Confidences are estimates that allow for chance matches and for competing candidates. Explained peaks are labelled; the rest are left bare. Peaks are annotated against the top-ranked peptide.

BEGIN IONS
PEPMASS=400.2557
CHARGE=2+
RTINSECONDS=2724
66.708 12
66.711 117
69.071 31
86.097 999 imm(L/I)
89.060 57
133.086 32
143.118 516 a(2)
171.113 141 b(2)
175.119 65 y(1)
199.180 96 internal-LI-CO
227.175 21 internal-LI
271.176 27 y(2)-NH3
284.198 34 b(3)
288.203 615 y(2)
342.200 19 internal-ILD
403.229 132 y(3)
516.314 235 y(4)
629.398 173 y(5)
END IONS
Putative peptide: GLILDLR, confident, 99%
Modified residues: none | Elemental formula: C36H66N10O10 | Mass error: +0.6 ppm | Bond coverage: 5 of 6 | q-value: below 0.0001 | Organism: Caulobacter vibrioides | Measured neutral mass: 798.497 Da | Residues whose order the peaks leave open: G1-L2

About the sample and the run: Species: Caulobacter vibrioides. Conditions of this sample: strain: NA1000 derivative; material: cells; extract: anti-FLAG co-immunoprecipitation after formaldehyde crosslinking. The proteins underwent trypsin digestion. MS/MS on Q Exactive Plus, fragmentation by HCD.